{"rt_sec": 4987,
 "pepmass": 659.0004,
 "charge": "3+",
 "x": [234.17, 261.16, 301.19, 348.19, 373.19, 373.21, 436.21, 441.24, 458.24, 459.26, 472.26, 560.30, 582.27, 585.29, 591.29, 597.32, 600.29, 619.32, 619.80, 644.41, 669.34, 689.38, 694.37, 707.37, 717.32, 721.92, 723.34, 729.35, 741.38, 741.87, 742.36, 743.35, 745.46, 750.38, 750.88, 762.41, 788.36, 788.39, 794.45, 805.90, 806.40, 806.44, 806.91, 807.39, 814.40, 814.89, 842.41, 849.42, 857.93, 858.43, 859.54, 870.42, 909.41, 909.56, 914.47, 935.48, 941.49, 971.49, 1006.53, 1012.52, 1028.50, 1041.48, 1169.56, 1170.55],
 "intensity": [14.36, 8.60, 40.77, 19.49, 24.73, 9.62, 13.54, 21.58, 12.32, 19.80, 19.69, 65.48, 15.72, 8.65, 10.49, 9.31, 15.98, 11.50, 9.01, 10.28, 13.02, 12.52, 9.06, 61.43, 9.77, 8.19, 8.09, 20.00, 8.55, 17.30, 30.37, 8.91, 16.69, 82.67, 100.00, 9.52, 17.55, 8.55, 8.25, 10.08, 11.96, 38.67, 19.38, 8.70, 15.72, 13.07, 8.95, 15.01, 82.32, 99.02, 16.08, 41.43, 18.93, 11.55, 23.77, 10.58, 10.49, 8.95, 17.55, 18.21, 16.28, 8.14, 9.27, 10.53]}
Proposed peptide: unassigned
Neutral mass: 1973.979 Da

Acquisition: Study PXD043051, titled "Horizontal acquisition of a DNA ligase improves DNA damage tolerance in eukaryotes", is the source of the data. Sample organism: Adineta vaga. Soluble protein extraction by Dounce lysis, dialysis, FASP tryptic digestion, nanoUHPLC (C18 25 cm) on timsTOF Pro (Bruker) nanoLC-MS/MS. Sample details: material: whole animal soluble protein extract. Proteins were digested with trypsin. Source instrument: timsTOF Pro.